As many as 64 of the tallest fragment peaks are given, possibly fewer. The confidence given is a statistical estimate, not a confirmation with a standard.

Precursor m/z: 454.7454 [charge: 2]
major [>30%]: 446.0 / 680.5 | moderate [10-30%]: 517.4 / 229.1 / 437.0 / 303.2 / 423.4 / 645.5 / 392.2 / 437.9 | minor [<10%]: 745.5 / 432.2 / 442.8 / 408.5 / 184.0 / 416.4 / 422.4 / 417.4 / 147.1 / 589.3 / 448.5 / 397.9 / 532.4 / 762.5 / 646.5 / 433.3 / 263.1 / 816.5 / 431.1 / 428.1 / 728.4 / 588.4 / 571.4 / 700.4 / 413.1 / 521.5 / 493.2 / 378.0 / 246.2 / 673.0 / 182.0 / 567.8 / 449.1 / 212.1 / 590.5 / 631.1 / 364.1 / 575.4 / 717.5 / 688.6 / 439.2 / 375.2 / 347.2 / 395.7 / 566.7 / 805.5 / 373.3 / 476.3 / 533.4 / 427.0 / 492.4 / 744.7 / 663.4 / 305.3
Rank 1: [+57.0215]-GNYTLGVK - favoured, 65%
Peaks accounted for:
- y(1), 147.1
- y(2), 246.2
- y(3), 303.2
- y(4), 416.4
- y(5), 517.4
- y(6), 680.5
- b(2), 229.1
- b(3), 392.2
- b(4), 493.2
- b(7), 762.5
- b(2)-NH3, 212.1
- b(3)-NH3, 375.2
- b(5)-H2O, 588.4
- b(5)-NH3, 589.3
- b(7)-NH3, 745.5
- prec-H2O(2+), 446.0

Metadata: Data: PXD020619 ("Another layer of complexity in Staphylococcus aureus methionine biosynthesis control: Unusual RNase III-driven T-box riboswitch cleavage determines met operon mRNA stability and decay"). Source organism: Staphylococcus aureus subsp. aureus str. Newman. Conditions of this sample: strain: Newman; material: cells; medium: chemically defined medium without methionine; treatment: methionine addition after methionine deprivation; dose: 10 mM methionine; time: 60 min after methionine addition; method: Orbitrap Elite, label-free. Digestion protease: trypsin. MS/MS fragmentation: CID. Fragment m/z values are accurate only to about 0.5.